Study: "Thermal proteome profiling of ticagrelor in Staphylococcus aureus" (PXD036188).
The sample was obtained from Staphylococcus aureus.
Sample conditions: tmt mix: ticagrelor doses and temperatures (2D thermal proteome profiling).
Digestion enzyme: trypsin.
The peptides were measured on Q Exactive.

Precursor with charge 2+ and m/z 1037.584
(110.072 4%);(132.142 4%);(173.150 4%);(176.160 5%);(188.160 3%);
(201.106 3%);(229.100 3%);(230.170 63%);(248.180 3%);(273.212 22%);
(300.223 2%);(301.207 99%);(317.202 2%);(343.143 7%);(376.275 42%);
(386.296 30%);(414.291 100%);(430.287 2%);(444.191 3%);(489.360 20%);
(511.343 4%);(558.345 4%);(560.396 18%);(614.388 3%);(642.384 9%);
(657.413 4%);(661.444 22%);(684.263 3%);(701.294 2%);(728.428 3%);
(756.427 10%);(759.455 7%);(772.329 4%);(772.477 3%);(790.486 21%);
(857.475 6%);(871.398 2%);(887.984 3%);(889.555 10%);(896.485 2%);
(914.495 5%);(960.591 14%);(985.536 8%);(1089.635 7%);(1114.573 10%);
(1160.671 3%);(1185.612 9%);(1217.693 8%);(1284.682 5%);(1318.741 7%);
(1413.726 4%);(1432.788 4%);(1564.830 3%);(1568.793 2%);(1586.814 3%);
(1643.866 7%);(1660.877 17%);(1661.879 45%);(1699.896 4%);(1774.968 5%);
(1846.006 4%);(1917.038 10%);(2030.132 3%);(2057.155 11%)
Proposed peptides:
1. (+229.16)-ALPMNTGAEAVETALK(+229.16) (secure, 99%)
Modifications: a TMT 6/10/11-plex tag on the N-terminus and a TMT 6/10/11-plex tag on K16 | Chemical formula: C85[13C]8H158N20[15N]2O28S | Calculated mass: 2073.1546 Da | Explained intensity: 80% | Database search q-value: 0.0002 | Source protein: Ornithine aminotransferase 2 (rocD2, P60297) | Position in protein: 100-115 | Neutral mass: 2073.153 Da
Fragment annotation: 414.291 (b2) | 301.207 (b1) | 230.170 (tag ion) | 376.275 (y1) | 386.296 (a2) | 273.212 (a1) | 661.444 (y4) | 790.486 (y5) | 489.360 (y2) | 560.396 (y3) | 1660.877 (y14) | 960.591 (y7) | 889.555 (y6) | 756.427 (b5) | 1114.573 (b9) | 642.384 (b4) | 1185.612 (b10) | 1217.693 (y10) | 985.536 (b8) | 1089.635 (y8) | 1318.741 (y11) | 343.143 (internal-PMN) | 857.475 (b6) | 914.495 (b7) | 1284.682 (b11) | 1432.788 (y12) | 511.343 (b3) | 1413.726 (b12) | 1160.671 (y9) | 614.388 (a4) | 728.428 (a5) | 229.100 (internal-PM) | 772.477 (y5-H2O) | 201.106 (internal-PM-CO) | 444.191 (internal-PMNT) | 1568.793 (b14-NH3) | 896.485 (b7-H2O)